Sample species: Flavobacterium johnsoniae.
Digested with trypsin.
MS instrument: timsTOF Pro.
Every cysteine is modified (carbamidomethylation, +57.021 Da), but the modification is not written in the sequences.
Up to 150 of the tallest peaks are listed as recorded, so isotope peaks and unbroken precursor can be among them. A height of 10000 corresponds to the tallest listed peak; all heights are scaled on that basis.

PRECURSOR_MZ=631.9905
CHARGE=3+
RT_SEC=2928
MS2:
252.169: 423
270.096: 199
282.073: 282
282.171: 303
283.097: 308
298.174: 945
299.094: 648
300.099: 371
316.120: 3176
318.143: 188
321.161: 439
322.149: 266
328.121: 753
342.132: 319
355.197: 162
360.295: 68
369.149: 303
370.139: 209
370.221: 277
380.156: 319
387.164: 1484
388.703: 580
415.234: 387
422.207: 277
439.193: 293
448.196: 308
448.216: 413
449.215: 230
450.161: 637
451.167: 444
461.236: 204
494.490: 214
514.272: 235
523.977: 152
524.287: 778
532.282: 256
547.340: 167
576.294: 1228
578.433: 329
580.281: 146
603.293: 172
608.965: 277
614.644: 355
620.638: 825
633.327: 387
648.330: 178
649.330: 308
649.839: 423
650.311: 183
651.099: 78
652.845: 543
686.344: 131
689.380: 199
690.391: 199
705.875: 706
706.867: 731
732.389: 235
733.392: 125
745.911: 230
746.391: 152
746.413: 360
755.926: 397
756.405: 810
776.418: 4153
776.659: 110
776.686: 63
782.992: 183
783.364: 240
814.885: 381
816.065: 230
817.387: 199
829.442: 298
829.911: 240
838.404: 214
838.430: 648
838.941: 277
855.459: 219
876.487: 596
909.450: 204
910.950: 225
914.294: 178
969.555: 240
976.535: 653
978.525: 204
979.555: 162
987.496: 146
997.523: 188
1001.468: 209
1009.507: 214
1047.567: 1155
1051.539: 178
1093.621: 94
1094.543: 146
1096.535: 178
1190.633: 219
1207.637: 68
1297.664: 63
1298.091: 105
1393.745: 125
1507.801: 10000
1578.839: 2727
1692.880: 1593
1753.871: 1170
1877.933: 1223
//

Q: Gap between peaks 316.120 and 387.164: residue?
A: The peaks are 71.044 apart, matching alanine (A) with residue mass 71.037.

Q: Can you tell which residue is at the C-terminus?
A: Lysine, i.e. K.

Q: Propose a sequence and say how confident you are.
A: SNNAPISYATVSLKEN(deam)GK 90%

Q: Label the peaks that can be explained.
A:
y14	1507.801
y7	776.418
b3	316.120
y15	1578.839
y16	1692.880
b4	387.164
y5	576.294
y10	1047.567
int PIS	298.174
y10 2+	524.287
y13 2+	705.875
y9	976.535
b3-NH3	299.094
y16-NH3 2+	838.430
int PISYAT	633.327
y4	448.196
y12 2+	649.330
b4-H2O	369.149
b4-NH3	370.139
b10-H2O	1001.468
int PISY	461.236
y6	689.380
b6-NH3	580.281
y13-NH3	1393.745
y12	1297.664

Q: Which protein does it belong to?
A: Outer membrane receptor for ferrienterochelin and colicins (SAMN05444388_103236, A0A1M5KW87), residues 33 to 50.

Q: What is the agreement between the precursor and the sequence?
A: We calculate m/z 631.9899, so the error is +0.9 ppm.